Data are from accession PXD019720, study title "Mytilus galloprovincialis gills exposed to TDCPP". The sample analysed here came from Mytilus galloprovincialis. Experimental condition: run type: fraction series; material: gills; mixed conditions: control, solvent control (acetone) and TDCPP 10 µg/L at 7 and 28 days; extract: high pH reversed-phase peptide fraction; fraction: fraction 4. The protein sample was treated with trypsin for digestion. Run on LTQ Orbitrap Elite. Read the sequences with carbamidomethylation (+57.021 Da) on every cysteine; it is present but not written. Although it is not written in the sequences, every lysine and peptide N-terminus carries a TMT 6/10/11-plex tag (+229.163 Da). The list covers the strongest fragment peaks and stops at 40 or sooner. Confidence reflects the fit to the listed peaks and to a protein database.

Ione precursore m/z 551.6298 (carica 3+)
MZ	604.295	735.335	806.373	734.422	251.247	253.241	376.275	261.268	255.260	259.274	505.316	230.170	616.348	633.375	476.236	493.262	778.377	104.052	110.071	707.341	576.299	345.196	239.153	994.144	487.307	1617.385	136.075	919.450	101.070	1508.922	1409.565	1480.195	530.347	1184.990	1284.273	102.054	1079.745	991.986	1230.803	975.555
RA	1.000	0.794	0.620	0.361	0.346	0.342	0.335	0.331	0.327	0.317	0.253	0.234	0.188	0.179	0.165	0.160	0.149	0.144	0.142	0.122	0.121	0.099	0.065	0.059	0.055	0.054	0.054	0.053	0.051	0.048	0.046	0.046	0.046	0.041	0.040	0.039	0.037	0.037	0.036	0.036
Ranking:
1. DMQMAITQEK, 99%
Theoretical neutral mass: 1651.8679 Da; Error: -0.2 ppm; Bonds covered: 9 of 9; Organism: Mytilus galloprovincialis
Assigned peaks: [(101.070, "imm(Q)"), (102.054, "imm(E)"), (104.052, "imm(M)"), (230.170, "tag ion"), (345.196, "b1"), (376.275, "y1"), (476.236, "b2"), (487.307, "y2-18"), (505.316, "y2"), (576.299, "a3"), (604.295, "b3"), (616.348, "y3-17"), (633.375, "y3"), (707.341, "a4"), (734.422, "y4"), (735.335, "b4"), (778.377, "a5"), (806.373, "b5"), (919.450, "b6")]